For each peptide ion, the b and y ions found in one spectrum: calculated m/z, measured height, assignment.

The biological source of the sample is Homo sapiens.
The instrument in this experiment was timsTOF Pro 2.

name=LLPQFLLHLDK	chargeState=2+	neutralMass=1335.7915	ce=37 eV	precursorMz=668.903
|m/z|RA|ion|
|---|---|---|
|262.140|313|y2|
|375.224|365|y3|
|512.283|827|y4|
|599.355|432|b5|
|625.367|447|y5|
|712.439|380|b6|
|738.451|276|y6|
|885.519|999|y7|
|1013.578|373|y8|
|1110.631|462|y9|

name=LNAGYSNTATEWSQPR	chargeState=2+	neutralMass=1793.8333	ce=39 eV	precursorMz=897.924
|m/z|RA|ion|
|---|---|---|
|272.172|421|y2|
|487.262|710|y4|
|519.256|855|b5|
|606.288|734|b6|
|673.342|770|y5|
|720.331|373|b7|
|802.384|397|y6|
|821.379|554|b8|
|892.416|373|b9|
|903.432|120|y7|
|974.469|156|y8|
|993.464|602|b10|
|1075.517|650|y9|
|1189.560|277|y10|
|1276.592|530|y11|
|1439.655|409|y12|
|1496.676|999|y13|
|1567.714|481|y14|

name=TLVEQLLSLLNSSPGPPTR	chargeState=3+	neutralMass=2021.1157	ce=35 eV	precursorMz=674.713
|m/z|RA|ion|
|---|---|---|
|215.139|825|b2|
|314.207|413|b3|
|373.219|782|y3|
|443.250|956|b4|
|470.272|402|y4|
|527.294|445|y5|
|571.309|434|b5|
|624.346|999|y6|
|684.393|662|b6|
|711.378|912|y7|
|797.477|554|b7|
|798.410|803|y8|
|884.509|543|b8|
|912.453|510|y9|
|1025.537|532|y10|
|1138.621|391|y11|

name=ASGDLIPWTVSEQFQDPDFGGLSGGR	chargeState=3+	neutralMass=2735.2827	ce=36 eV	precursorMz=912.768
|m/z|RA|ion|
|---|---|---|
|331.125|322|b4|
|376.194|204|y4|
|444.209|596|b5|
|481.738|296|y10++|
|489.278|259|y5|
|539.252|314|y11++|
|546.299|296|y6|
|557.293|999|b6|
|603.321|407|y7|
|654.346|133|b7|
|676.815|266|y13++|
|740.844|137|y14++|
|750.389|259|y8|
|840.425|340|b8|
|848.882|263|y16++|
|898.416|166|y17++|
|941.473|174|b9|
|948.940|89|y18++|
|962.469|314|y10|
|1040.541|174|b10|
|1041.979|252|y19++|
|1077.496|115|y11|
|1090.506|474|y20++|
|1127.573|33|b11|
|1147.048|303|y21++|
|1205.555|178|y12|
|1352.623|196|y13|
|1384.674|152|b13|
|1696.756|96|y16|

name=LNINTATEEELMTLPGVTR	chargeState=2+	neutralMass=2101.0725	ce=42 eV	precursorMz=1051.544
|m/z|RA|ion|
|---|---|---|
|529.309|555|y5|
|728.394|494|b7|
|857.436|999|b8|
|874.482|303|y8|
|1116.608|444|y10|
|1475.741|939|y13|

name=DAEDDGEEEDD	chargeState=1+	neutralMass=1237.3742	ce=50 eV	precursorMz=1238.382
|m/z|RA|ion|
|---|---|---|
|316.114|466|b3|
|378.114|389|y3|
|507.157|999|y4|
|546.168|899|b5|
|603.189|710|b6|
|636.200|477|y5|
|693.221|466|y6|
|732.232|522|b7|
|808.248|744|y7|
|861.274|311|b8|
|923.275|344|y8|
|990.317|500|b9|
|1052.318|244|y9|
|1105.344|888|b10|

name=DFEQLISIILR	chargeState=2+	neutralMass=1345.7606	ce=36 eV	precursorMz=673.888
|m/z|RA|ion|
|---|---|---|
|601.403|488|y5|
|714.487|639|y6|
|827.571|999|y7|
|955.630|267|y8|
|1084.672|999|y9|

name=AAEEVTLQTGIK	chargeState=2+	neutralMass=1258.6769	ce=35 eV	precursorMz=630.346
|m/z|RA|ion|
|---|---|---|
|260.197|999|y2|
|272.124|621|b3|
|317.218|714|y3|
|401.167|520|b4|
|418.266|714|y4|
|546.325|277|y5|
|659.409|504|y6|
|760.456|193|y7|
|842.425|386|b8|
|859.525|932|y8|
|988.567|672|y9|
|1117.610|604|y10|
|1188.647|235|y11|

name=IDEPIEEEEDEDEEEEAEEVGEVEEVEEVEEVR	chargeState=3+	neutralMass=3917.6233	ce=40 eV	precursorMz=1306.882
|m/z|RA|ion|
|---|---|---|
|274.187|912|y2|
|403.230|934|y3|
|532.273|792|y4|
|568.298|728|b5|
|631.341|662|y5|
|697.340|489|b6|
|760.384|890|y6|
|766.360|695|y13++|
|880.415|847|y15++|
|889.426|478|y7|
|988.495|282|y8|
|1246.580|347|y10|
|1296.054|912|y22++|
|1418.089|999|y24++|

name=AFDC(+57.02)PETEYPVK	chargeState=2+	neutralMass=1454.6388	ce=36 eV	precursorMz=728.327
|m/z|RA|ion|
|---|---|---|
|334.140|620|b3|
|343.234|749|y3|
|494.170|354|b4|
|506.297|733|y4|
|635.340|274|y5|
|720.266|467|b6|
|736.388|588|y6|
|865.430|330|y7|
|962.483|999|y8|
|1122.514|653|y9|
|1237.541|266|y10|